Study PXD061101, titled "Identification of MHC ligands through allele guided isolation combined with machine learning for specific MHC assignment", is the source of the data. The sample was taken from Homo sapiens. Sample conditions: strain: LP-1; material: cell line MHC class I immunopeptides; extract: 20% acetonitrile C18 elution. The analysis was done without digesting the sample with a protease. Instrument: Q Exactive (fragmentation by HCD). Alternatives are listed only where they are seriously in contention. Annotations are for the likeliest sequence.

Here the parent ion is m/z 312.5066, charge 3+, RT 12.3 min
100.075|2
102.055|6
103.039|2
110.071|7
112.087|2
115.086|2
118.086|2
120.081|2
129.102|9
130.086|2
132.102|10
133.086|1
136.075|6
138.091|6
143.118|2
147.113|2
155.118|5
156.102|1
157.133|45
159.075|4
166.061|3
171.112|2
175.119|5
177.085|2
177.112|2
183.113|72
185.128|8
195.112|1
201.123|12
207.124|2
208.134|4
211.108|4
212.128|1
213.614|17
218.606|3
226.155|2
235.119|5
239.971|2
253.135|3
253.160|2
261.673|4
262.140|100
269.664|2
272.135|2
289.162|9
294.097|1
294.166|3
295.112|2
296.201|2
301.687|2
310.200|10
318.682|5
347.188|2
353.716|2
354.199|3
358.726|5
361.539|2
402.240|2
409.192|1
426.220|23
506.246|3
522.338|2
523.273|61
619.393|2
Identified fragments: 175.119 -> y1 | 289.162 -> y2 | 426.220 -> y3 | 213.614 -> y3^2+ | 523.273 -> y4 | 262.140 -> y4^2+ | 318.682 -> y5^2+ | 354.199 -> y6^2+ | 272.135 -> y2-17 | 409.192 -> y3-17 | 506.246 -> y4-17 | 211.108 -> b2-18 | 102.055 -> a1 | 201.123 -> a2 | 143.118 -> internal VA-28 | 157.133 -> internal AI-28 | 171.112 -> internal VA | 185.128 -> internal AI | 207.124 -> internal PH-28 | 235.119 -> internal PH | 110.071 -> immonium H | 112.087 -> immonium R-17
First choice: EVAIPHNR [almost certain]
Formula: C40H66N14O12
Calculated monoisotopic mass: 934.4985 Da
Error: -0.5 ppm
Share of listed intensity explained: 63%
Bond coverage: 6 of 7
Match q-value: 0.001
Species: Homo sapiens
Observed mass: 934.498 Da
Residues the ladder does not order: E1-V2